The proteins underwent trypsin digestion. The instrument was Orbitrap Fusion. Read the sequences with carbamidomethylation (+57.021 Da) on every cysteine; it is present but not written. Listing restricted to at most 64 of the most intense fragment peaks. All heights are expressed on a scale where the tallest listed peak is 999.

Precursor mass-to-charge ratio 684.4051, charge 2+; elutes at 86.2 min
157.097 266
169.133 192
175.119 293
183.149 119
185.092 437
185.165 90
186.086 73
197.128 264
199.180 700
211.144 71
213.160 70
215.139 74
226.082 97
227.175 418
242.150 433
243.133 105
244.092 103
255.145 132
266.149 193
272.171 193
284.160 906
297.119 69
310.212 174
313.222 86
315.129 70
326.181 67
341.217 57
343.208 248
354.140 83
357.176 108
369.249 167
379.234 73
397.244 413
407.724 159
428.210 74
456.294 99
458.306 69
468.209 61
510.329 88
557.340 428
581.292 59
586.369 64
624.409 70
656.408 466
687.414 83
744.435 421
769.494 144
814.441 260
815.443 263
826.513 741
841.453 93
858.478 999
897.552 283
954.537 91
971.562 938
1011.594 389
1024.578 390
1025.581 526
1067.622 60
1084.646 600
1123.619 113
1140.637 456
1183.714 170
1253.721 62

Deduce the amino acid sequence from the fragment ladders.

Given a precursor m/z of 684.4051 and a charge of 2+, the neutral mass equals 1366.796 Da.

y series, C-terminal residue first, counted from water plus a proton (19.018):
y1 175.119: +156.101 = R
y(n) 458.306: +283.187 = residues left unassigned
y(n) 586.369: +128.063 = Q
y(n) 687.414: +101.045 = T
y(n) 744.435: +57.021 = G
y(n) 858.478: +114.043 = N
y(n) 971.562: +113.084 = L/I
y(n) 1084.646: +113.084 = L/I
y(n) 1183.714: +99.068 = V
Beyond the last y ion, up to the whole peptide (MH+): 184.09 = possibly P + S (order not shown)

b series, N-terminal end first, starting from the mass of a proton (1.007):
b2 185.092: +184.085 = possibly P + S (order not shown)
b3 284.160: +99.068 = V
b4 397.244: +113.084 = L/I
b5 510.329: +113.085 = L/I

These singly charged ions give only part of the sequence: (184.085 Da)VLLNGTQ(283.187 Da)R. Read L as L or I.

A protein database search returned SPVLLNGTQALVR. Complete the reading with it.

SP accounts for the 184.085 gap (calc. 184.085).
ALV accounts for the 283.187 gap (calc. 283.190).
Whole peptide: calculated 1366.793 Da, measured 1366.796.

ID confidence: confident, 99%
What each peak is:
ion	m/z
a2	157.097
internal PV-CO	169.133
y1	175.119
b2	185.092
internal VL-CO	185.165
internal PV	197.128
internal LL-CO	199.180
internal VL	213.160
internal LL	227.175
b3-H2O	266.149
b3	284.160
internal PVL	310.212
a4	369.249
b4-H2O	379.234
b4	397.244
y4	458.306
b5	510.329
y5	586.369
y6	687.414
y7	744.435
y8-NH3	841.453
y8	858.478
y9-NH3	954.537
y9	971.562
y10-NH3	1067.622
y10	1084.646
y11	1183.714
Probable co-eluting peptide: AGLVPLPGPVTSTR, charge 2, m/z 682.90; its peaks: b3 242.150, b4 341.217, y8 814.441, y10 1024.578